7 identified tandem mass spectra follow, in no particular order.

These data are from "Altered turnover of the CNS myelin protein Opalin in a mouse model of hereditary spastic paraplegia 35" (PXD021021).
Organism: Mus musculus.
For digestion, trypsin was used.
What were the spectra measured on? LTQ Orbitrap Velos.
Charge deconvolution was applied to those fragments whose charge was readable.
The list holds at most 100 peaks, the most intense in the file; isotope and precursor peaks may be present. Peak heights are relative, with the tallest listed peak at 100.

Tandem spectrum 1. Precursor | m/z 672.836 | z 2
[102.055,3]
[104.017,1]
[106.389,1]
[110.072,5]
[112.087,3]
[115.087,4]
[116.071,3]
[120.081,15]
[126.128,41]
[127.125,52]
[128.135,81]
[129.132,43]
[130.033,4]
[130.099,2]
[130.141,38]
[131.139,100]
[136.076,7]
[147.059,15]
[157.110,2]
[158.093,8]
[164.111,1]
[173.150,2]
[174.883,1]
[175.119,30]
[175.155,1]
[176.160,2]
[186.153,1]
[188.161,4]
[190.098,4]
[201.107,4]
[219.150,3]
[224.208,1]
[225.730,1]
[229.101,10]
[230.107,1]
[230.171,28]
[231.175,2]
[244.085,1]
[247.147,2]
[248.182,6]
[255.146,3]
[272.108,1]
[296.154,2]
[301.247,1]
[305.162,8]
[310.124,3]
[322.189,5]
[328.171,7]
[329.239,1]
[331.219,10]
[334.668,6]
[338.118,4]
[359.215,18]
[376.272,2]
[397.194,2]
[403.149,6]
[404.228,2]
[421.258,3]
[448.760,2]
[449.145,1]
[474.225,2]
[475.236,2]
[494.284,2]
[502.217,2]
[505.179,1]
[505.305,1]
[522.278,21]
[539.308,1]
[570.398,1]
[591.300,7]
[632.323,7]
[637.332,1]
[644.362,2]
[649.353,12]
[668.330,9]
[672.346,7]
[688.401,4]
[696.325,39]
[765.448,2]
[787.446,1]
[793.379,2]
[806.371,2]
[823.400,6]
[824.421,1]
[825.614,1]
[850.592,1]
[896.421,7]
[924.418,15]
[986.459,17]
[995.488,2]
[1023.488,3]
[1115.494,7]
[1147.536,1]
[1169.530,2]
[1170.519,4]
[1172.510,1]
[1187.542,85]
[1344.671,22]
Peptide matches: {"(tmt)-EYC(pam)PMVFR": "99%"}
PTMs: a TMT 6/10/11-plex tag on the N-terminus and propionamide on C3 | Calculated mass: 1343.6569 Da | Backbone bonds with an ion: 7 of 7 | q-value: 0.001 | Measured neutral mass: 1343.657 Da
Peak labels:
102.055: imm(E)
112.087: imm(R-NH3)
120.081: imm(F)
126.128: reporter
127.125: reporter
128.135: reporter
129.132: reporter
130.141: reporter
131.139: reporter
136.076: imm(Y)
157.110: y1-H2O
158.093: y1-NH3
175.119: y1
201.107: PM-CO internal
219.150: VF-CO internal
229.101: PM internal
230.107: PM internal 13C
230.171: cleaved tag
231.175: cleaved tag 13C
247.147: VF internal
272.108: C(pam)P internal
305.162: y2-NH3
310.124: YC(pam)-CO internal
322.189: y2
328.171: PMV internal
331.219: a1
338.118: YC(pam) internal
359.215: b1
403.149: C(pam)PM internal
404.228: y3-NH3
421.258: y3
475.236: PMVF internal
494.284: a2
502.217: C(pam)PMV internal
522.278: b2
632.323: y5-NH3
649.353: y5
668.330: a3
696.325: b3
793.379: b4
806.371: y6-NH3
823.400: y6
896.421: a5
924.418: b5
986.459: y7
995.488: a6
1023.488: b6
1344.671: parent

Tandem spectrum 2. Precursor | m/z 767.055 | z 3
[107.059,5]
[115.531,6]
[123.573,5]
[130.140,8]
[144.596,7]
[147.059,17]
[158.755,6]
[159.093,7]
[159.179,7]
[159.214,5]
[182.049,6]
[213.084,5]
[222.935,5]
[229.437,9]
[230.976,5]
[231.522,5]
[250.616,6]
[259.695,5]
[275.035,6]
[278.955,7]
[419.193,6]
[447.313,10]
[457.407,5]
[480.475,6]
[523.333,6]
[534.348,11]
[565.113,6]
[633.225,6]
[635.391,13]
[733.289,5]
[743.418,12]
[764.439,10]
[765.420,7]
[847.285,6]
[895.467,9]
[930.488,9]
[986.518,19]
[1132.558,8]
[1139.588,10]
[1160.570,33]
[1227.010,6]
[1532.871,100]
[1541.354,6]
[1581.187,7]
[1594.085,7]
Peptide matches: {"(tmt)-ALAEEWGC(pam)PFMETSAK(tmt)": "99%"}
PTMs: a TMT 6/10/11-plex tag on the N-terminus, propionamide on C8 and a TMT 6/10/11-plex tag on K16 | Calculated mass: 2298.1430 Da | Backbone bonds with an ion: 8 of 15 | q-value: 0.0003 | From protein: Ras-related protein Rap-2a (Rap2a, Q80ZJ1) | Measured neutral mass: 2298.143 Da
Peak labels:
130.140: reporter
159.093: imm(W)
447.313: y2
534.348: y3
635.391: y4
743.418: b5
764.439: y5
895.467: y6
986.518: b7
1139.588: y8
1160.570: b8

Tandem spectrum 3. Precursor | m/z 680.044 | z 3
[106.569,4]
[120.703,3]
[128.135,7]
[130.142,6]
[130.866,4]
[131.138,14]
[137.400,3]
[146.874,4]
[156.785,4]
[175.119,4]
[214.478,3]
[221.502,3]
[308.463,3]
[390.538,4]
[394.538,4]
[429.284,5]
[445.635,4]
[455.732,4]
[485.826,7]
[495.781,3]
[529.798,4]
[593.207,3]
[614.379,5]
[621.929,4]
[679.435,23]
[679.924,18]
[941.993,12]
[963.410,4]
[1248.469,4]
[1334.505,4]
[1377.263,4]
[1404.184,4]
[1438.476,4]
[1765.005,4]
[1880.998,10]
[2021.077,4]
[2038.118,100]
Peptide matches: {"(tmt)-K(tmt)AQALQEEC(pam)GYLR": "90%"}
PTMs: a TMT 6/10/11-plex tag on the N-terminus, a TMT 6/10/11-plex tag on K1 and propionamide on C9 | Calculated mass: 2037.1083 Da | Backbone bonds with an ion: 4 of 12 | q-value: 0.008 | From protein: Neurofilament heavy polypeptide (Nefh, P19246) | Measured neutral mass: 2037.110 Da
Peak labels:
128.135: reporter
130.142: reporter
131.138: reporter
175.119: y1
429.284: b4(2+)
485.826: b5(2+)
614.379: b7(2+)
2038.118: parent

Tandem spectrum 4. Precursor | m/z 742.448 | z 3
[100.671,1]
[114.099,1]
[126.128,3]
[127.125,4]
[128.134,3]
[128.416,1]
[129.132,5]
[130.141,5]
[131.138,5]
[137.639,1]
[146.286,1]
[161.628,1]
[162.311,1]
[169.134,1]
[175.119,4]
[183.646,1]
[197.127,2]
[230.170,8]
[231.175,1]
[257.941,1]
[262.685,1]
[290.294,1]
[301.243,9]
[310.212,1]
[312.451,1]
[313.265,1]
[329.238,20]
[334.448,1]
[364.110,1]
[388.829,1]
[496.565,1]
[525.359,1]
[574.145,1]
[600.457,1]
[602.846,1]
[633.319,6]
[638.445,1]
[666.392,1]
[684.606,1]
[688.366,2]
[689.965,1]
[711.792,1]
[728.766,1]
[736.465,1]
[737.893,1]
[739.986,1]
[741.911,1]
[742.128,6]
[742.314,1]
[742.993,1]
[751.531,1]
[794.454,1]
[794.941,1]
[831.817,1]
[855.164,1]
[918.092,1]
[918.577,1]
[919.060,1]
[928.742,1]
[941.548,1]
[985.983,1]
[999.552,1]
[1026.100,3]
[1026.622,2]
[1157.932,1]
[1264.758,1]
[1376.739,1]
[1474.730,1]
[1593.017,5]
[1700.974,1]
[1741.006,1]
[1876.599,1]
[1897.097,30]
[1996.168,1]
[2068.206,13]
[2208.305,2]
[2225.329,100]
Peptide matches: {"(tmt)-VPVILVGNK(tmt)VDLESER": "99%"}
PTMs: a TMT 6/10/11-plex tag on the N-terminus and a TMT 6/10/11-plex tag on K9 | Calculated mass: 2224.3197 Da | Backbone bonds with an ion: 9 of 15 | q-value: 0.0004 | From protein: Ras-related protein Rap-2a (Rap2a, Q80ZJ1) | Measured neutral mass: 2224.322 Da
Peak labels:
126.128: reporter
127.125: reporter
128.134: reporter
129.132: reporter
130.141: reporter
131.138: reporter
175.119: y1
230.170: cleaved tag
231.175: cleaved tag 13C
301.243: a1
310.212: PVI internal
329.238: b1
525.359: b3
602.846: y8(2+)
633.319: y5
638.445: b4
688.366: y10(2+)
689.965: b9(2+)
751.531: b5
794.454: y12(2+)
1026.100: b15(2+)
1593.017: b11
1700.974: y13
1897.097: y15
2225.329: parent

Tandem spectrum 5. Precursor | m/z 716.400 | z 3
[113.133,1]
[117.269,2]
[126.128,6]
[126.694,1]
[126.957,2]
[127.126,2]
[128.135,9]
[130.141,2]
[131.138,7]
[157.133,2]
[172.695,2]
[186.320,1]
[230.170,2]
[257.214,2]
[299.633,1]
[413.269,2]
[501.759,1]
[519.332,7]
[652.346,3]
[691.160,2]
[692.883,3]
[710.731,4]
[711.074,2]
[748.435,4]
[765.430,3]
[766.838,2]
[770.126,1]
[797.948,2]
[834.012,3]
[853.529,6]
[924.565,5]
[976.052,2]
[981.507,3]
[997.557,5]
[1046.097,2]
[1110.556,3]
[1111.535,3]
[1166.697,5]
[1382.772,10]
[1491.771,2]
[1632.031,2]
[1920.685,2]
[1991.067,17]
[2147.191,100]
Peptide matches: {"(tmt)-K(tmt)HEAIETDIVAYSGR": "90%"}
PTMs: a TMT 6/10/11-plex tag on the N-terminus and a TMT 6/10/11-plex tag on K1 | Calculated mass: 2146.1788 Da | Backbone bonds with an ion: 6 of 14 | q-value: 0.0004 | From protein: Spectrin beta chain (Sptbn2, Q68FG2) | Measured neutral mass: 2146.178 Da
Peak labels:
126.128: reporter
127.126: reporter
128.135: reporter
130.141: reporter
131.138: reporter
230.170: cleaved tag
519.332: b5(2+)
652.346: y6
710.731: parent-NH3(3+)
748.435: b9(2+)
765.430: y7
853.529: b3
924.565: b4
981.507: y9
1110.556: y10
1166.697: b6
1382.772: b8
2147.191: parent

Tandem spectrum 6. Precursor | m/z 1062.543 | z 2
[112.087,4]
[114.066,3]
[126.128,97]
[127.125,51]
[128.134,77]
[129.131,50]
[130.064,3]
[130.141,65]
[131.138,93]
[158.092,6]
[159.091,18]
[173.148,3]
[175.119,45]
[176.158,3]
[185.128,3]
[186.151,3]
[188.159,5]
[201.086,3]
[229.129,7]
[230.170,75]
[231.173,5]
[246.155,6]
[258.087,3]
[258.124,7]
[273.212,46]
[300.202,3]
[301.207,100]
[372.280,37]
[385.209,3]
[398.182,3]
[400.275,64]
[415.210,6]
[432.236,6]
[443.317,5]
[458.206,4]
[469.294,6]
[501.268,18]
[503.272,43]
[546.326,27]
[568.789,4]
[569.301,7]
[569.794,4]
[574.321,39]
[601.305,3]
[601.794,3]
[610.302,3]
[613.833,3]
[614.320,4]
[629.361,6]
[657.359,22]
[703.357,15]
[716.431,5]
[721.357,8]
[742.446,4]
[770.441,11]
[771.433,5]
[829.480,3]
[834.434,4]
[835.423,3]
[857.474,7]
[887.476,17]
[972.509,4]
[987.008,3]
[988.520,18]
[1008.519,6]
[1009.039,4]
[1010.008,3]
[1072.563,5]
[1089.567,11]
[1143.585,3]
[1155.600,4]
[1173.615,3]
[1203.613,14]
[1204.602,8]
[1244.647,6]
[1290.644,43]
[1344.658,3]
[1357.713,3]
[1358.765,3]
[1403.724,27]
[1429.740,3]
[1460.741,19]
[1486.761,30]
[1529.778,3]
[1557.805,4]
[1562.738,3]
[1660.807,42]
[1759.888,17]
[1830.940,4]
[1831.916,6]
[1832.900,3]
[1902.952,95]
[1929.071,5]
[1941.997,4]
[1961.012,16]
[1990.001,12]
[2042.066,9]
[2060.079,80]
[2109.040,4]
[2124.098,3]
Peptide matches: {"(tmt)-AVC(pam)M(ox)LSNTTAIAEAWAR": "99%"}
PTMs: a TMT 6/10/11-plex tag on the N-terminus, propionamide on C3 and oxidation on M4 | Calculated mass: 2123.0706 Da | Backbone bonds with an ion: 14 of 16 | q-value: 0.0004 | Measured neutral mass: 2123.071 Da
Peak labels:
112.087: imm(R-NH3)
126.128: reporter
127.125: reporter
128.134: reporter
129.131: reporter
130.141: reporter
131.138: reporter
158.092: y1-NH3
159.091: imm(W)
175.119: y1
185.128: AI internal
201.086: AE internal
229.129: y2-NH3
230.170: cleaved tag
231.173: cleaved tag 13C
246.155: y2
258.124: AW internal
273.212: a1
301.207: b1
372.280: a2
385.209: AIAE internal
400.275: b2
415.210: y3-NH3
432.236: y3
458.206: AEAW internal
503.272: y4
546.326: a3
574.321: b3
657.359: b4-CH4SO
703.357: y6
721.357: b4
770.441: b5-CH4SO
834.434: b5
857.474: b6-CH4SO
887.476: y8
988.520: y9
1072.563: b8-CH4SO
1089.567: y10
1173.615: b9-CH4SO
1203.613: y11
1244.647: b10-CH4SO
1290.644: y12
1403.724: y13
1486.761: y14-CH4SO
1557.805: b13-CH4SO
1660.807: y15-CH4SO
1759.888: y16-CH4SO

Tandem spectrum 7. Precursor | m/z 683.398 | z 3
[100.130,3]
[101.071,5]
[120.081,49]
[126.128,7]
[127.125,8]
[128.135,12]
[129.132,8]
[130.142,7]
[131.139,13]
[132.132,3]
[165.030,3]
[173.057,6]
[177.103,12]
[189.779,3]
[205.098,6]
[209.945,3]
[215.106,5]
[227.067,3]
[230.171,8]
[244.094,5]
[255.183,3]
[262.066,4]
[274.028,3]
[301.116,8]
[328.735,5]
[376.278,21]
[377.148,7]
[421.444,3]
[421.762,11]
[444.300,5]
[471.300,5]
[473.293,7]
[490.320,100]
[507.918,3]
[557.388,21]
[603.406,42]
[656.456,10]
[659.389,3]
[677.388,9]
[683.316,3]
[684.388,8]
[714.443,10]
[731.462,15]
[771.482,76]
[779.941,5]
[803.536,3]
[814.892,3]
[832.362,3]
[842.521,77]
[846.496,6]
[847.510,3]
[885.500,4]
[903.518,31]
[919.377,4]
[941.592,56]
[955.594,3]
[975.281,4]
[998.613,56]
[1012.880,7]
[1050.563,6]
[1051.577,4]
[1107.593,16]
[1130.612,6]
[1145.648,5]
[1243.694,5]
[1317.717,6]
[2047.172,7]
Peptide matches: {"(tmt)-LTIVDAVGFGDQINK(tmt)": "99%"}
PTMs: a TMT 6/10/11-plex tag on the N-terminus and a TMT 6/10/11-plex tag on K15 | Calculated mass: 2047.1719 Da | Backbone bonds with an ion: 13 of 14 | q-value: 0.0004 | From protein: Septin-8 (Septin8, Q8CHH9) | Measured neutral mass: 2047.172 Da
Peak labels:
101.071: imm(Q)
120.081: imm(F)
126.128: reporter
127.125: reporter
128.135: reporter
129.132: reporter
130.142: reporter
131.139: reporter
173.057: GD internal
177.103: GF-CO internal
205.098: GF internal
230.171: cleaved tag
244.094: DQ internal
301.116: GDQ internal
376.278: y1
377.148: GFGD internal
444.300: b2
473.293: y2-NH3
490.320: y2
557.388: b3
603.406: y3
656.456: b4
677.388: parent-H2O(3+)
714.443: y4-NH3
731.462: y4
771.482: b5
842.521: b6
846.496: y5
885.500: y6-H2O
903.518: y6
941.592: b7
998.613: b8
1107.593: y8
1317.717: b11